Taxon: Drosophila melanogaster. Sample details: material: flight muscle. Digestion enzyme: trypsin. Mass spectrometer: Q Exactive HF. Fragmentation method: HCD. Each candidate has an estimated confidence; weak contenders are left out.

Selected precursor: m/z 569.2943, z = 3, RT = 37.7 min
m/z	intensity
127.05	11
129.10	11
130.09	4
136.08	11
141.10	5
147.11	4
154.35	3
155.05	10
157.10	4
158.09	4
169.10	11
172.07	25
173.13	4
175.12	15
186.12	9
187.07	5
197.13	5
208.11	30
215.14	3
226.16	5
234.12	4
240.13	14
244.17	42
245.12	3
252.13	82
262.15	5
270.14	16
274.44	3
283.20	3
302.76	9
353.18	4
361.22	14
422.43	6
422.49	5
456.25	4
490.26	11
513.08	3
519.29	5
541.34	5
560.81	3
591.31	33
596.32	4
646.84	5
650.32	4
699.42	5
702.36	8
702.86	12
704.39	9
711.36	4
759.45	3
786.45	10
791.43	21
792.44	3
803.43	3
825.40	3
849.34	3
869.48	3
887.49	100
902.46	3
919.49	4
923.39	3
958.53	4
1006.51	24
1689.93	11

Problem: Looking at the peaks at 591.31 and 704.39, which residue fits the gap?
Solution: Taking the difference yields 113.08, in agreement with leucine or isoleucine (L/I), residue mass 113.08.

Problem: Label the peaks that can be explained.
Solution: {"591.31": "y5", "172.07": "b2", "1006.51": "y9", "791.43": "y7", "175.12": "y1", "361.22": "y3", "702.86": "y12-H2O++ M+1", "490.26": "y4", "155.05": "b2-NH3", "704.39": "y6", "702.36": "y12-H2O++", "646.84": "y11++", "262.15": "y2", "596.32": "y10++", "919.49": "y8", "158.09": "y1-NH3", "711.36": "y12++", "245.12": "y2-NH3", "902.46": "y8-NH3"}

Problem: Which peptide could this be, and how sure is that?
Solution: GNIETK(cam)SQSLTEVSR (prob. 0.90)

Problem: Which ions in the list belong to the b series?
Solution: b2.

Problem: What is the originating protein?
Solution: Isocitrate dehydrogenase (NAD(+)) 3 non-catalytic subunit gamma, isoform A (Idh3g, Q8MT18), residues 120 to 134.